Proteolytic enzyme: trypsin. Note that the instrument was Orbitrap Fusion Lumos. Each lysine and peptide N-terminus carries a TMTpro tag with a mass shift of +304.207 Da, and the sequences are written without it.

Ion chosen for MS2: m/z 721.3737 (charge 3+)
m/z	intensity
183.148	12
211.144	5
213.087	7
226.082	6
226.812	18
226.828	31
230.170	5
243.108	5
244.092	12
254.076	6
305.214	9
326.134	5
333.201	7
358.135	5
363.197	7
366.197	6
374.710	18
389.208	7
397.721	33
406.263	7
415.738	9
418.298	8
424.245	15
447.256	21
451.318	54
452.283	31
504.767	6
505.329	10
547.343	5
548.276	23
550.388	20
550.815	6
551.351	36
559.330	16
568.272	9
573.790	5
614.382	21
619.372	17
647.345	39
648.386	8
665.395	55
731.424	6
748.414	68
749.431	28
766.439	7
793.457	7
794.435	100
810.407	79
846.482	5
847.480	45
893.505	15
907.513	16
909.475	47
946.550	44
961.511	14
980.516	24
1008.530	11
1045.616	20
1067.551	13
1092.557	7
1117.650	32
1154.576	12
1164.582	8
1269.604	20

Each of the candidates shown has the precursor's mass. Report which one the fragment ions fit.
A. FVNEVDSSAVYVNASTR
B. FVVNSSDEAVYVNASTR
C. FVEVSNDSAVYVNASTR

Candidate A.

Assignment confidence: 99%
Labelled peaks:
internal NE-H2O	226.08
internal NE	244.09
tag ion	305.21
y_3	363.20
b_1	452.28
y_5	548.28
b_2	551.35
y_6	647.35
b_3	665.40
a_4	766.44
b_4	794.44
y_7	810.41
b_5	893.51
y_8	909.48
y_9	980.52
b_6	1008.53
y_10	1067.55
y_11	1154.58
b_8-H2O	1164.58
y_12	1269.60